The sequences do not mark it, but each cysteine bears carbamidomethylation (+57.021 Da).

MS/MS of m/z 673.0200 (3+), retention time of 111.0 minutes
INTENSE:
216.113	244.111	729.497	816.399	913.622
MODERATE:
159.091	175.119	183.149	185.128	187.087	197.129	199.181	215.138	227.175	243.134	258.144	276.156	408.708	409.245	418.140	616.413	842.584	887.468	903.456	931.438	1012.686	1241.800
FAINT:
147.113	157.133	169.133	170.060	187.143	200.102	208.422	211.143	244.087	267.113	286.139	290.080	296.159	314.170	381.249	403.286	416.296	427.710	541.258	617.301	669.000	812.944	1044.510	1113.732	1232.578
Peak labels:
175.119  y1 +R
416.296  y3 +LK
616.413  y5 +SL
729.497  y6 +L
842.584  y7 +L
913.622  y8 +A
1012.686  y9 +V
1113.732  y10 +T
1241.800  y11 +Q
887.468  y15++
244.111  b2 +GW
216.113  a2
157.133  internal AL-CO
185.128  internal AL
199.181  internal LL-CO
227.175  internal LL
290.080  internal EC
418.140  internal CEQ
159.091  immonium W
Possible peptides:
1. GWNECEQTVALLSLLKR [0.90]
Modifications: only the fixed ones | Error: -4.0 ppm | Explained intensity: 54% | Backbone bonds with an ion: 10 of 16 | Order not shown by the fragments: G1-W2, N3-E6, S13-L14, L15-K16

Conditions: Taxonomy: Homo sapiens. Conditions of this sample: material: cultured cells; fraction: HILIC fraction 11. Digested with trypsin. Fragmented by HCD.